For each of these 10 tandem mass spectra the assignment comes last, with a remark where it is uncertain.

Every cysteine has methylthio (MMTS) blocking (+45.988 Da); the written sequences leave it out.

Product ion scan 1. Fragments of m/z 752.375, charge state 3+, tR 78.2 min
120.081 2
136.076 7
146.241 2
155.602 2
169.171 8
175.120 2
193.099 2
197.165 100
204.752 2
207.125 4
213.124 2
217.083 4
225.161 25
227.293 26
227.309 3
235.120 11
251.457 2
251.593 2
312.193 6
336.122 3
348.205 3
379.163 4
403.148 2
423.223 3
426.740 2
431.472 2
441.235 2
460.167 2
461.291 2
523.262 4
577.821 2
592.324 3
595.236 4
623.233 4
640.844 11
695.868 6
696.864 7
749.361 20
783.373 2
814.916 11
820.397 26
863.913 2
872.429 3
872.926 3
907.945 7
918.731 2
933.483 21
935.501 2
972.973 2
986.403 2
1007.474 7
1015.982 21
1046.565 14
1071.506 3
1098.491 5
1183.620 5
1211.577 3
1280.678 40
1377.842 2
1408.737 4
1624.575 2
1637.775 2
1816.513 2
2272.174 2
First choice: [Delta:H(2)C(2)]-VVSEADGYQPHLIAPEQGYR (prob. 80%); alternatively other (prob. 20%)
Annotation: y1 +R 175.120 | y4 +QGY 523.262 | y6 +PE 749.361 | y7 +A 820.397 | y8 +I 933.483 | y9 +L 1046.565 | y10 +H 1183.620 | y11 +P 1280.678 | y11^2 640.844 | y12 +Q 1408.737 | y14^2 +GY 814.916 | y15^2 +D 872.429 | y16^2 +A 907.945 | y18^2 +SE 1015.982 | b2 +[Delta:H(2)C(2)]-VV 225.161 | b3 +S 312.193 | b4 +E 441.235 | y12-H2O^2 695.868 | y15-NH3^2 863.913 | y18-NH3^2 1007.474 | b4-H2O 423.223 | a2 197.165 | internal PH-CO 207.125 | internal SE 217.083 | internal PH 235.120 | internal DGY 336.122 | internal PHL 348.205 | internal SEAD 403.148 | internal PHLI 461.291 | immonium Y 136.076 | y15^2 iso1 872.926

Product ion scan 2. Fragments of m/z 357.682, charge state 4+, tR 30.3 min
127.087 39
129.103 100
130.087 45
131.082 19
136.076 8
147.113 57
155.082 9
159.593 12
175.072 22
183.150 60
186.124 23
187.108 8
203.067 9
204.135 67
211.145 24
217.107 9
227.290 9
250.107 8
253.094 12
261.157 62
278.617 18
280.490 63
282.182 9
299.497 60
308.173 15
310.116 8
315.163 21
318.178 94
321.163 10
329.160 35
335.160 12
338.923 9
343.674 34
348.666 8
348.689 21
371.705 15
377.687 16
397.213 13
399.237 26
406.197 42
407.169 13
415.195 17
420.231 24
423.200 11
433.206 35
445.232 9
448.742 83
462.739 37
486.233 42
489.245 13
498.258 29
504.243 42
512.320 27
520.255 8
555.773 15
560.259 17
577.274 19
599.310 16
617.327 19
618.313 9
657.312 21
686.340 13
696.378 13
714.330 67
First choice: GPDHGIHPLAN[Deamidated]GGGK (prob. 99%)
Protein match: Oil body-associated protein 1A (OBAP1A, Q9ZVY7) | Stretches of unproven order: G1-P2, D3-H4, G5-I6
Annotation: y1 +K 147.113 | y2 +G 204.135 | y3 +G 261.157 | y3^2 131.082 | y4 +G 318.178 | y4^2 159.593 | y5 +N[Deamidated] 433.206 | y5^2 217.107 | y6 +A 504.243 | y7 +L 617.327 | b2 +GP 155.082 | b4 +DH 407.169 | b6 +GI 577.274 | b7 +H 714.330 | b8^2 +P 406.197 | b9^2 +L 462.739 | b10^2 +A 498.258 | b11^2 +N[Deamidated] 555.773 | y1-H2O 129.103 | y1-NH3 130.087 | y2-H2O 186.124 | y2-NH3 187.108 | b7-H2O^2 348.666 | a2 127.087 | a7 686.340 | internal PL-CO 183.150 | internal PL 211.145 | internal DH 253.094 | internal PLA 282.182 | internal HGI 308.173 | internal DHG 310.116 | internal DHGI 423.200 | internal HGIH 445.232 | internal PDHGI 520.255 | internal PDHGIH 657.312

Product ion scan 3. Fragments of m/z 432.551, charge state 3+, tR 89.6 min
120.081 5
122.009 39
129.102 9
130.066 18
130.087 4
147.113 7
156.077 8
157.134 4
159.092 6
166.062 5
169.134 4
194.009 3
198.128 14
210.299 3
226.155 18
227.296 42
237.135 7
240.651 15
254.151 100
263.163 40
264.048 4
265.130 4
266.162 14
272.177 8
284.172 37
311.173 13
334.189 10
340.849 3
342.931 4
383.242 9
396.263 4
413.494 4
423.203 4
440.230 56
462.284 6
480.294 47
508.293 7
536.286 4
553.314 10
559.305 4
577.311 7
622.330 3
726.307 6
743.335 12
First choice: [Delta:H(2)C(2)]-INWICNPVHK (prob. 90%)
Stretches of unproven order: I1-N2, C5-N6
Annotation: y1 +K 147.113 | y2 +H 284.172 | y3 +V 383.242 | y4 +P 480.294 | y4^2 240.651 | y6 +CN 743.335 | b2 +[Delta:H(2)C(2)]-IN 254.151 | b3 +W 440.230 | b4 +I 553.314 | y1-H2O 129.102 | y1-NH3 130.087 | y2-H2O 266.162 | y4-H2O 462.284 | y5-NH3 577.311 | y6-NH3 726.307 | b3-NH3 423.203 | b4-NH3 536.286 | a2 226.155 | internal VH 237.135 | internal CN 264.048 | internal NPV 311.173 | internal PVH 334.189 | immonium W 159.092

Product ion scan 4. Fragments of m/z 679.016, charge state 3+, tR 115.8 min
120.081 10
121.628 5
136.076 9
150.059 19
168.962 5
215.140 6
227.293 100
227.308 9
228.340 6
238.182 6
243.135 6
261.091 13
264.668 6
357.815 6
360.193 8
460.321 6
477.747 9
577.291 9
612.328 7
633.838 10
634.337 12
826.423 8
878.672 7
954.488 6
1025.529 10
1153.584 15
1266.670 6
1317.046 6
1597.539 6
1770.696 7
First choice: MGRPVAVDAGAQLYTILEM (prob. 90%)
Termini: one end was not made by the enzyme | Stretches of unproven order: M1-A6, V7-D8, A9-G10, Y14-E18
Annotation: y1 +M 150.059 | b6 612.328 | b8 +VD 826.423 | b10 +AG 954.488 | b10^2 477.747 | b11 +A 1025.529 | b12 +Q 1153.584 | b12^2 577.291 | b13 +L 1266.670 | b13^2 633.838 | y2-H2O 261.091 | immonium Y 136.076 | b13^2 iso1 634.337

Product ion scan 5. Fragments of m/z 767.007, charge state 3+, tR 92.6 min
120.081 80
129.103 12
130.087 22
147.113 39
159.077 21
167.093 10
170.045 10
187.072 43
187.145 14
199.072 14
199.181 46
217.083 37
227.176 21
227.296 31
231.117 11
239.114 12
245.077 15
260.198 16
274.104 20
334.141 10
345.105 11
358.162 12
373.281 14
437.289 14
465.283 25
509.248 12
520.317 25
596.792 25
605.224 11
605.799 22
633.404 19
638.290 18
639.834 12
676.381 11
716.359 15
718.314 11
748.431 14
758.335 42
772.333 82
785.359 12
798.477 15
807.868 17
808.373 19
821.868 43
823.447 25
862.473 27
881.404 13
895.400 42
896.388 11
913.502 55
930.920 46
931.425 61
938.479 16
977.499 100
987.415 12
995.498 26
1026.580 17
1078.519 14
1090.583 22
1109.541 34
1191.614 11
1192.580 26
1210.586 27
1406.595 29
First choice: SGGGIHEFSDSQFGHVFAFGES (prob. 90%)
Termini: one end was not made by the enzyme | Stretches of unproven order: S1-H6, S9-D10, S11-G14, F19-S22
Annotation: b6 509.248 | b7 +E 638.290 | b8 +F 785.359 | b10 +SD 987.415 | b14 1406.595 | b15^2 +H 772.333 | b16^2 +V 821.868 | b17^2 +F 895.400 | b18^2 +A 930.920 | y2-H2O 217.083 | y3-H2O 274.104 | internal FGE 334.141 | immonium F 120.081 | b18^2 iso1 931.425

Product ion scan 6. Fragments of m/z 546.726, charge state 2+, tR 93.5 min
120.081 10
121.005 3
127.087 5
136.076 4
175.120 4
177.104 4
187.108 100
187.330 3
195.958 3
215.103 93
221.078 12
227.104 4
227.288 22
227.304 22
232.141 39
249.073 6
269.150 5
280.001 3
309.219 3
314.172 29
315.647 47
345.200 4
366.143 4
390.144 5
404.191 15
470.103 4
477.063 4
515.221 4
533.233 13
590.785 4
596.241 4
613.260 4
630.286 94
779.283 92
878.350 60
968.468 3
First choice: DVVCPEGDGR (prob. 99%)
Protein match: Protease 1 (P15636) | Termini: one end was not made by the enzyme | Stretches of unproven order: D1-V2, G7-D8
Annotation: y1 +R 175.120 | y2 +G 232.141 | y4 +GD 404.191 | y5 +E 533.233 | y6 +P 630.286 | y6^2 315.647 | y7 +C 779.283 | y7^2 390.144 | y8 +V 878.350 | b2 +DV 215.103 | b3 +V 314.172 | y5-H2O 515.221 | y6-NH3 613.260 | a2 187.108 | internal VC-CO 221.078 | internal PE 227.104 | internal VC 249.073

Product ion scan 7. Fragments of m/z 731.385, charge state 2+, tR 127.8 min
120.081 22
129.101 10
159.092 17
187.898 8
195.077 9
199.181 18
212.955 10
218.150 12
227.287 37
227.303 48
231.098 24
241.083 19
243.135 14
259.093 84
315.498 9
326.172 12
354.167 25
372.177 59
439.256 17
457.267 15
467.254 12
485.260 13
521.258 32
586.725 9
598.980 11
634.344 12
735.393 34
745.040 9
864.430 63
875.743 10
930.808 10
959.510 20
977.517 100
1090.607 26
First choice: EELILETISTDAK (prob. 99%)
Protein match: Probable disease resistance protein At5g45490 (At5g45490, Q9FHI7) | Termini: one end was not made by the enzyme | Stretches of unproven order: S9-D11, A12-K13
Annotation: y2 +AK 218.150 | y5 +STD 521.258 | y6 +I 634.344 | y7 +T 735.393 | y8 +E 864.430 | y9 +L 977.517 | y10 +I 1090.607 | b2 +EE 259.093 | b3 +L 372.177 | b4 +I 485.260 | y1-H2O 129.101 | y9-H2O 959.510 | b2-H2O 241.083 | b3-H2O 354.167 | b4-H2O 467.254 | a2 231.098 | a4 457.267 | internal EL 243.135

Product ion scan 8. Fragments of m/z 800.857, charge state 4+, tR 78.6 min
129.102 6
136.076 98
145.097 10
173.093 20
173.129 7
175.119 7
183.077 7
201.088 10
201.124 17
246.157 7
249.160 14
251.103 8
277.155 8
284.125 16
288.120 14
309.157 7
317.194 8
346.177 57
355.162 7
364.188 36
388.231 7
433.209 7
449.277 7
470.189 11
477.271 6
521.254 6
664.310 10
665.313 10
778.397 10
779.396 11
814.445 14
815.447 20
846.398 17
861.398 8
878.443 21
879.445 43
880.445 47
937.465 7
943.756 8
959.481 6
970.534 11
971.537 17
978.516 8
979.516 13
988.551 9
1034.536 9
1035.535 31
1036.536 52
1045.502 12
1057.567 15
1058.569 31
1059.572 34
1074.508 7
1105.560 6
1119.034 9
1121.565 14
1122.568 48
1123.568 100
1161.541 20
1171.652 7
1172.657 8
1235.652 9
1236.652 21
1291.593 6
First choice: EATADMSEEFSEGEKGDIISDISTHGESTK (prob. 90%)
Protein match: Sucrose-phosphate synthase 1 (SPS1, Q94BT0) | Stretches of unproven order: E1-A2, T3-M6, S7-E9, S11-E12, G13-I19, S23-H25, G26-K30
Annotation: y5 521.254 | y8 +STH 846.398 | y9 +I 959.481 | y10 +D 1074.508 | y11 +S 1161.541 | y18^2 937.465 | y20^2 +SE 1045.502 | y21^2 +F 1119.034 | y24^2 +SEE 1291.593 | y24^3 861.398 | b2 +EA 201.088 | y1-H2O 129.102 | b2-H2O 183.077 | b3-H2O 284.125 | b4-H2O 355.162 | b5-H2O 470.189 | a2 173.093

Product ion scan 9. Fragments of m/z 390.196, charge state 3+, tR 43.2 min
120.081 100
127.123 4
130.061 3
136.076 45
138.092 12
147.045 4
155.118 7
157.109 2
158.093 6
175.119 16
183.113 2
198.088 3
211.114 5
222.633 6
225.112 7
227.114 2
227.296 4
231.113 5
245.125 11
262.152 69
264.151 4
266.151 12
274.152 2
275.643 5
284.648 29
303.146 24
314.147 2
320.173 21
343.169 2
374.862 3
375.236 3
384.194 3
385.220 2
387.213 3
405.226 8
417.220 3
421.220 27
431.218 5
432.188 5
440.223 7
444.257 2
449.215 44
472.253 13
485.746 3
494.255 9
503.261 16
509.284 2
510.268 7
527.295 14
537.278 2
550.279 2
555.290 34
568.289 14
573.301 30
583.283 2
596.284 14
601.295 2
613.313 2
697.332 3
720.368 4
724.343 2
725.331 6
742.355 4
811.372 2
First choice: YREFES[Dehydrated]ISR (prob. 90%)
Stretches of unproven order: none
Annotation: y1 +R 175.119 | y2 +S 262.152 | y3 +I 375.236 | y4 +S[Dehydrated] 444.257 | y4^2 222.633 | y5 +E 573.301 | y6 +F 720.368 | y8^2 +RE 503.261 | b2 +YR 320.173 | b3 +E 449.215 | b3^2 225.112 | b4 +F 596.284 | b5 +E 725.331 | y1-H2O 157.109 | y1-NH3 158.093 | y2-NH3 245.125 | y5-H2O 555.290 | y8-H2O^2 494.255 | b2-NH3 303.146 | b3-NH3 432.188 | a3 421.220 | a4 568.289 | a5 697.332 | precursor-H2O^3 384.194 | internal S[Dehydrated]I-CO 155.118 | internal S[Dehydrated]I 183.113 | immonium F 120.081 | immonium Y 136.076

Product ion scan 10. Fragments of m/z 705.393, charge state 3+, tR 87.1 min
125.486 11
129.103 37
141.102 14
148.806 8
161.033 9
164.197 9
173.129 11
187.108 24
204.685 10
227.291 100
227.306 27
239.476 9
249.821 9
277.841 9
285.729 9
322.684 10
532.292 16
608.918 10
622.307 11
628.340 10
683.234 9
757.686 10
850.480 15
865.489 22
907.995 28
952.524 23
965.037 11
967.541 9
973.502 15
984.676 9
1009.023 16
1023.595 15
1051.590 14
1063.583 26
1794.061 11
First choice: VSLN[Deamidated]GRPLNVPTSGNFLSIK (prob. 90%)
Stretches of unproven order: V1-S2, G5-R6, P7-N9, P11-T12, S13-K20
Annotation: y8 865.489 | y10 +PT 1063.583 | y10^2 532.292 | y16^2 850.480 | y17^2 +N[Deamidated] 907.995 | b2 +VS 187.108 | b6 628.340 | b9 +PLN 952.524 | b10 +V 1051.590 | y1-H2O 129.103 | a10 1023.595

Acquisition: The sample originates from Arabidopsis thaliana. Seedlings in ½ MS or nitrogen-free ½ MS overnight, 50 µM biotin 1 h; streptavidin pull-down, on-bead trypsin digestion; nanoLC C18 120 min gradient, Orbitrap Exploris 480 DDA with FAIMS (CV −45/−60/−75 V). Experimental condition: strain: Col-0; material: seedlings, 7-day-old; extract: streptavidin pull-down of biotinylated proteins, on-bead trypsin digest. Proteolysis: trypsin. Instrument: Orbitrap Exploris 480 (fragmentation by HCD).